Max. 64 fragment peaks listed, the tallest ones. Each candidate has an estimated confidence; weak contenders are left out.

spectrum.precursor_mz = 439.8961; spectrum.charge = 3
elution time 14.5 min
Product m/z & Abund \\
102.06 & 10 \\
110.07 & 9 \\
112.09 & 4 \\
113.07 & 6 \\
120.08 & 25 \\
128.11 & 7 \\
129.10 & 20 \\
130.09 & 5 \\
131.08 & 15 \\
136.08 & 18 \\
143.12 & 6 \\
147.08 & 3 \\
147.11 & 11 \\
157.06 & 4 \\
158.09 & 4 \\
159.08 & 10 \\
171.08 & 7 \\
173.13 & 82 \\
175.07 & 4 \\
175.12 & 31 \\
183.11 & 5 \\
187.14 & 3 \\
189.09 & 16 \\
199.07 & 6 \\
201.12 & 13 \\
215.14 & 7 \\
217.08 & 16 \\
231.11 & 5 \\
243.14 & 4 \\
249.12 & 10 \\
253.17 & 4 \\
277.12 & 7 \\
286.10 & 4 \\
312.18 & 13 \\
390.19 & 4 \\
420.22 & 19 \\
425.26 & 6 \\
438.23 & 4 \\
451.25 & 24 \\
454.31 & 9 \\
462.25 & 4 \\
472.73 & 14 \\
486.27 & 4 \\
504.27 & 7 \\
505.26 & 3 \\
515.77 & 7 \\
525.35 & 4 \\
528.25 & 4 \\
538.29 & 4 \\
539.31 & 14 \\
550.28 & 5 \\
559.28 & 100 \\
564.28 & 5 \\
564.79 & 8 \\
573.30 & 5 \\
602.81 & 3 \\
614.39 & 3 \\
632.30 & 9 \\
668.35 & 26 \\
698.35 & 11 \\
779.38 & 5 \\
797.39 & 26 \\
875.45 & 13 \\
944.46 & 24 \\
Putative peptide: SLSELRPN[Deamidated]GTSR - 0.98
Mods: deamidation on N8 | Chemical formula: C53H92N18O21 | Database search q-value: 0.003 | Protein: Transcriptional regulator, TetR family (VC_1741, Q9KRA1) | Precursor neutral mass: 1316.666 Da
Peak labels: 102.06 (imm. E); 112.09 (imm. R-NH3); 158.09 (y1-NH3); 173.13 (a2); 175.12 (y1); 183.11 (b2-H2O); 201.12 (b2); 420.22 (y4); 451.25 (y8++); 486.27 (int SELR); 515.77 (y9++); 550.28 (y10-H2O++); 559.28 (y10++); 632.30 (y6)

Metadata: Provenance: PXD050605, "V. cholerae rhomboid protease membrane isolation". Sample source (organism): Vibrio cholerae O1 biovar El Tor str. N16961. The sample: strain: N16961; material: membrane fraction; fraction: gel band 10. For digestion, trypsin was used. These spectra were measured on Orbitrap Fusion Lumos.